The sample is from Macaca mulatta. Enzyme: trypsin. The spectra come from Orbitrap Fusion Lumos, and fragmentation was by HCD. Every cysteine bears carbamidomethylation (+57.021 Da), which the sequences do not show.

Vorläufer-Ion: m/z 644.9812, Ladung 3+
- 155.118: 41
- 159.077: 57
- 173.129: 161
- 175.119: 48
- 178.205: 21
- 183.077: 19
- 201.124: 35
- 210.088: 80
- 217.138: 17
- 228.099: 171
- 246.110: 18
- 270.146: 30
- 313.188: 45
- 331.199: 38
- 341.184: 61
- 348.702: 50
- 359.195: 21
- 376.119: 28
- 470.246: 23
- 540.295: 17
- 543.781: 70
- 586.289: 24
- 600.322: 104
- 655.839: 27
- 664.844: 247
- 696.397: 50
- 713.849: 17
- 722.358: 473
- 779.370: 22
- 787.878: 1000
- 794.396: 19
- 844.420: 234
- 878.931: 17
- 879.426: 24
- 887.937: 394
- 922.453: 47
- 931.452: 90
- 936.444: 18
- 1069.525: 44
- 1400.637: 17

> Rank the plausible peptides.
ASSIMDELFQDRFFAR (prob. 0.99)

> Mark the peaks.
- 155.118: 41 ?
- 159.077: 57 b2
- 173.129: 161 int SI-CO
- 175.119: 48 y1
- 178.205: 21 ?
- 183.077: 19 ?
- 201.124: 35 int SI
- 210.088: 80 ?
- 217.138: 17 ?
- 228.099: 171 b3-H2O
- 246.110: 18 b3
- 270.146: 30 ?
- 313.188: 45 ?
- 331.199: 38 a4
- 341.184: 61 b4-H2O
- 348.702: 50 y5²⁺
- 359.195: 21 b4
- 376.119: 28 int MDE
- 470.246: 23 y7²⁺
- 540.295: 17 y4
- 543.781: 70 y8²⁺
- 586.289: 24 ?
- 600.322: 104 y9²⁺
- 655.839: 27 y10-H2O²⁺
- 664.844: 247 y10²⁺
- 696.397: 50 y5
- 713.849: 17 y11-NH3²⁺
- 722.358: 473 y11²⁺
- 779.370: 22 y12-NH3²⁺
- 787.878: 1000 y12²⁺
- 794.396: 19 y6-NH3
- 844.420: 234 y13²⁺
- 878.931: 17 y14-H2O²⁺
- 879.426: 24 y14-NH3²⁺
- 887.937: 394 y14²⁺
- 922.453: 47 y7-NH3
- 931.452: 90 y15²⁺
- 936.444: 18 ?
- 1069.525: 44 y8-NH3
- 1400.637: 17 ?

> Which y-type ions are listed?
y1, y4, y5, y7, y8, y9, y10, y11, y12, y13, y14 and y15.

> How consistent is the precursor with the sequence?
Calculated m/z: 644.9806; error: +0.9 ppm.

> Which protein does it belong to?
Clusterin (CLU, A0A5F7ZJ02), residues 223 to 238.